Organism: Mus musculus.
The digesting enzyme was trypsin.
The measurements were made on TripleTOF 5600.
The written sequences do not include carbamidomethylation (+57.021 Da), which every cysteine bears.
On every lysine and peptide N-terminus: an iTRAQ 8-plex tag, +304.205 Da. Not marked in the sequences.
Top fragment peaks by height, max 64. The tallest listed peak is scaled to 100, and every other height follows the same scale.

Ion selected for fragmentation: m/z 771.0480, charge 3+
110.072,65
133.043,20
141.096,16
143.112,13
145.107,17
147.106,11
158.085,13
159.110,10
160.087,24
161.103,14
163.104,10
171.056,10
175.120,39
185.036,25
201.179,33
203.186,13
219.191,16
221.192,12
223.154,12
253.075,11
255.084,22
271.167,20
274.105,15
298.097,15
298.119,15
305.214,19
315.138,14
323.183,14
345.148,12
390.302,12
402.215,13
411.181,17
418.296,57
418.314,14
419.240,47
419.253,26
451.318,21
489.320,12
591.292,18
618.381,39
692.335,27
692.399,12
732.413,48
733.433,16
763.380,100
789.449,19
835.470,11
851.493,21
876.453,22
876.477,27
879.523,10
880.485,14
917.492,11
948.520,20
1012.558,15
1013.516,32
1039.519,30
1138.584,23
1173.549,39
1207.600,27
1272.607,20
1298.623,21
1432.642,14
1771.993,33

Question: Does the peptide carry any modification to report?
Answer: No modifications to list.

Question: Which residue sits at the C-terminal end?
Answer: The residue is arginine (R).

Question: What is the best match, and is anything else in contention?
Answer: LAENFCVCHLATGDMLR
Probability: 99%

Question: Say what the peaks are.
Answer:
110.07: imm H
133.04: imm C(cam)
175.12: y1
274.11: int TGD
298.10: int CH
305.21: intact tag
390.30: a1
402.22: y3-NH3
411.18: int CHL
418.30: b1
419.24: y3
591.29: y5
618.38: b3
692.34: y6
732.41: b4
763.38: y7
876.45: y8
1013.52: y9
1039.52: b6
1138.58: b7
1173.55: y10
1272.61: y11
1298.62: b8
1432.64: y12

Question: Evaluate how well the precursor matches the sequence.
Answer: m/z calculated: 771.0481. Resulting error: -0.2 ppm.

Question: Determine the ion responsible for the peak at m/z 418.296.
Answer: What appears at m/z 418.296 is b1, namely the first residue (L), charge 1+.

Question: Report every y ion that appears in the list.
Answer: y1, y3, y5, y6, y7, y8, y9, y10, y11 and y12.